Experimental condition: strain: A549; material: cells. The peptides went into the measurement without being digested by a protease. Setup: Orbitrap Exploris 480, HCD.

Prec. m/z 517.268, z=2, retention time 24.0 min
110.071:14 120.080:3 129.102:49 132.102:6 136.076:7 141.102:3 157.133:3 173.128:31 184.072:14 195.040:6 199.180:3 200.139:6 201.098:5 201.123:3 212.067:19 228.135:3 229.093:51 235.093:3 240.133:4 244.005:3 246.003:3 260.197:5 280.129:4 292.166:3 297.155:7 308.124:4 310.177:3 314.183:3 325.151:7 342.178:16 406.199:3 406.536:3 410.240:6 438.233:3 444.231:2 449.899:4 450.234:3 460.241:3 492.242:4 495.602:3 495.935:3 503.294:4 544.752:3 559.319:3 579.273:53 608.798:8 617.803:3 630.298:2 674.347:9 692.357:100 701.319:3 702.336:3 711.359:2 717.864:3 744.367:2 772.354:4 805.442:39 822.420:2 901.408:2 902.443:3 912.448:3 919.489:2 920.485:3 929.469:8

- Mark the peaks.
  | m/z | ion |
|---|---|
| 235.093 | y2+ +TD |
| 492.242 | y4+ +RT |
| 579.273 | y5+ +S |
| 692.357 | y6+ +I |
| 805.442 | y7+ +I |
| 919.489 | y8+ +N |
| 229.093 | b2+ +NN |
| 342.178 | b3+ +I |
| 674.347 | y6-H2O+ |
| 212.067 | b2-NH3+ |
| 325.151 | b3-NH3+ |
| 438.233 | b4-NH3+ |
| 201.098 | a2+ |
| 314.183 | a3+ |
| 173.128 | internal IS-CO |
| 200.139 | internal NI-CO |
| 201.123 | internal IS |
| 228.135 | internal NI |

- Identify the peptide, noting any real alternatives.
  {"NNIISRTTD": "99%"}

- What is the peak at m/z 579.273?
  Ion y5+ is the peak at m/z 579.273: the last 5 residues (SRTTD), charge 1+.

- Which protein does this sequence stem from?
  ATP-citrate synthase (ACLY, P53396, Homo sapiens), residues 671 to 679.

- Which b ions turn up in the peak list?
  b2 and b3.

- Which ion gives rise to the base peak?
  The peak at m/z 692.357 is assigned to y6+, which represents the last 6 residues (ISRTTD), charge 1+.